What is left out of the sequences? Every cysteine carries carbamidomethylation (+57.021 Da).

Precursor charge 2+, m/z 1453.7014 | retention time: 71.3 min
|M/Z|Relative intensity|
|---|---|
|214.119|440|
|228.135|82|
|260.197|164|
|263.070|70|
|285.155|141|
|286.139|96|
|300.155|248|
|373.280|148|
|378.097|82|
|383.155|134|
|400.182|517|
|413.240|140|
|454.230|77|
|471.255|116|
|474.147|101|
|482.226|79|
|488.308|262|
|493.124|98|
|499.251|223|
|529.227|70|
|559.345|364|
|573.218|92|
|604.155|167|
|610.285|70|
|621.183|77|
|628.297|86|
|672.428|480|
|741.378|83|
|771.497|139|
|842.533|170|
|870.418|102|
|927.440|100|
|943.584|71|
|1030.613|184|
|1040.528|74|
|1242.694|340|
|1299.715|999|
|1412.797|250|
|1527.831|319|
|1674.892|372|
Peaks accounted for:
214.119: b2+
228.135: internal VQ
260.197: y2+
263.070: internal DM[Oxidation]
285.155: b3+
286.139: internal VAD
300.155: internal LAD
373.280: y3+
378.097: internal DDM[Oxidation]
383.155: b4-NH3+
400.182: b4+
413.240: internal LADI
471.255: a5+
474.147: internal QDDD
482.226: b5-NH3+
488.308: y4+
493.124: internal DDDM[Oxidation]
499.251: b5+
559.345: y5+
610.285: b6-NH3+
672.428: y6+
771.497: y7+
842.533: y8+
943.584: y9+
1030.613: y10+
1242.694: y12+
1299.715: y13+
1412.797: y14+
1527.831: y15+
1674.892: y16+
Call: NVADVQDDDM[Oxidation]IFDLGPDSTAVLADIIK - 99%
PTMs: oxidation on M10 | Theoretical neutral mass: 2905.3903 Da | Mass error: -0.7 ppm | Explained intensity: 88% | Bond coverage: 18 of 26 | Source protein: Phosphoglycerate kinase (pgk, B6EMW2) | Residues: 273-299 | Protein's organism: Aliivibrio salmonicida | Measured neutral mass: 2905.388 Da | Order not shown by the fragments: N1-V2, Q6-I11, P16-D17, I26-K27

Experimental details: The specimen is from Aliivibrio salmonicida LFI1238. Conditions of this sample: strain: LFI1238; medium: minimal medium with 1% beta-chitin as sole carbon source; time: mid-exponential phase. Enzyme used for proteolysis: trypsin. Acquisition details: instrument Q Exactive, fragmentation HCD.